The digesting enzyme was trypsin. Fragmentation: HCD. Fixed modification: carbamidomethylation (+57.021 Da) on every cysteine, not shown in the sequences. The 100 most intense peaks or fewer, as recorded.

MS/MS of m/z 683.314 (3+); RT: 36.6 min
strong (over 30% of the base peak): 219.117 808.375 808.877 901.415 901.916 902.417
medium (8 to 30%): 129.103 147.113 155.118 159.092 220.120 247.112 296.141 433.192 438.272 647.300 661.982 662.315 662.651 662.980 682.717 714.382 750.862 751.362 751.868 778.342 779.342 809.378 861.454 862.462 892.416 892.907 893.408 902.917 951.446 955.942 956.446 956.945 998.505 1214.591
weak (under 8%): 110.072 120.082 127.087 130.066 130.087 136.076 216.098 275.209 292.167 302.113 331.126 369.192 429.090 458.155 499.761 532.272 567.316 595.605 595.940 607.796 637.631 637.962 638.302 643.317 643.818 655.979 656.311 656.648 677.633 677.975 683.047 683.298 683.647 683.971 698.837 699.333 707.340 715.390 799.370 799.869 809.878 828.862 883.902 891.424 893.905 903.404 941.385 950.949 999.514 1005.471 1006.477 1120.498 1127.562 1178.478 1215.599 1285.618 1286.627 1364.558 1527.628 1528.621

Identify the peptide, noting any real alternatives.
M[Oxidation]VWDSQASEHFFEYKK [0.99]

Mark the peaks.
a(2) at 219.12; y(14)^2+ isotope at 901.92; y(14)^2+ at 901.42; y(14)^2+ 2nd isotope at 902.42; y(13)^2+ isotope at 808.88; y(13)^2+ at 808.38; parent-64^3+ isotope at 662.32; y(12)^2+ at 750.86; parent-64^3+ at 661.98; y(1)-18 at 129.10; b(2) at 247.11; y(12)^2+ isotope at 751.36; parent-64^3+ 2nd isotope at 662.65; y(14)-17^2+ at 892.91; y(13)^2+ 2nd isotope at 809.38; y(14)^2+ 3rd isotope at 902.92; y(14)-17^2+ isotope at 893.41; W immonium at 159.09; b(3) at 433.19; y(1) at 147.11; y(3) at 438.27; y(14)-18^2+ at 892.42; a(2) isotope at 220.12; y(15)^2+ isotope at 951.45; y(12)^2+ 2nd isotope at 751.87; y(6) at 861.45; y(6) isotope at 862.46; parent-64^3+ 3rd isotope at 662.98; y(7) at 998.51; y(5) at 714.38; y(9) at 1214.59; y(2) at 275.21; y(10) at 1285.62; y(13)^2+ 3rd isotope at 809.88; y(1)-17 at 130.09; y(14)-17^2+ 2nd isotope at 893.91; y(10) isotope at 1286.63; y(9) isotope at 1215.60; y(13)-18^2+ at 799.37; parent-17^3+ at 677.63; y(13)-18^2+ isotope at 799.87; Y immonium at 136.08; y(15)^2+ at 950.95; internal YK at 292.17; y(11)-17^2+ isotope at 699.33; y(11)-17^2+ at 698.84; y(7)^2+ at 499.76; y(4) at 567.32; y(7) isotope at 999.51; internal WD at 302.11; y(10)^2+ at 643.32; b(3)-64 at 369.19; y(8) at 1127.56; y(5) isotope at 715.39; internal DSQ at 331.13; y(9)^2+ at 607.80; y(10)^2+ isotope at 643.82; H immonium at 110.07; internal SQ at 216.10; F immonium at 120.08; y(11)^2+ at 707.34

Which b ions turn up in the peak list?
b2 and b3.

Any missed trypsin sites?
Cleavage did not occur after K15; the total is 1.

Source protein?
Chitinase domain-containing protein 1 (CHID1, Q9BWS9), residues 332 to 347.

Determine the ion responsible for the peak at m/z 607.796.
Peak m/z 607.796 -> y(9)^2+: the last 9 residues (SEHFFEYKK), charge 2+.